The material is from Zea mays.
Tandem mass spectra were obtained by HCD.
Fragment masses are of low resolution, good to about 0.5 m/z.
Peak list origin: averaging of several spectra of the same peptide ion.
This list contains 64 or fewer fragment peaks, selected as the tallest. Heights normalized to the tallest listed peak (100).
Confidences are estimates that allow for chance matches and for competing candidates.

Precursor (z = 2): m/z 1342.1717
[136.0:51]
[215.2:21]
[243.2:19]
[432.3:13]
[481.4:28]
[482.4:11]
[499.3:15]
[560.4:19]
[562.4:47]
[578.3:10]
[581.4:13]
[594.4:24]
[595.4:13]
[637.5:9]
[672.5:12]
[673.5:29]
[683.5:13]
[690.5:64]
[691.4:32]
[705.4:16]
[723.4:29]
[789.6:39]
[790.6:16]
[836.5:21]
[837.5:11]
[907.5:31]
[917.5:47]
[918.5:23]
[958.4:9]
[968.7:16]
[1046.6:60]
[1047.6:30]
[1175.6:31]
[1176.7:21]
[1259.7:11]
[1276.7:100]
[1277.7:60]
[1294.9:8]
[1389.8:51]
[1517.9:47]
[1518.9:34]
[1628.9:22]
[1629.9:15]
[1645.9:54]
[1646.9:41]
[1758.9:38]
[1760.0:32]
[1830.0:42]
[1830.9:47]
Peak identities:
  562.4 y4
  690.5 y5
  789.6 y6
  917.5 y7
  1046.6 y8
  1175.6 y9
  1276.7 y10
  1389.8 y11
  1517.9 y12
  1645.9 y13
  1758.9 y14
  1830.0 y15
  243.2 b2
  1294.9 b11
  673.5 y5-NH3
  1259.7 y10-NH3
  1628.9 y13-NH3
  723.4 b6-H2O
  836.5 b7-H2O
  907.5 b8-H2O
  215.2 a2
  136.0 immonium Y
  691.4 y5 M+1
  790.6 y6 M+1
  837.5 b7-H2O M+1
  918.5 y7 M+1
  1047.6 y8 M+1
  1176.7 y9 M+1
  1277.7 y10 M+1
  1518.9 y12 M+1
  1629.9 y13-NH3 M+1
  1646.9 y13 M+1
  1760.0 y14 M+1
  1830.9 y15 M+1
Assignment: ELAYYTIALQQITEEQVQNWSR (very strong, 99%)
Modifications: none
Formula: C120H183N31O39
Order taken from the database: E1-L2, A3-I7, N19-R22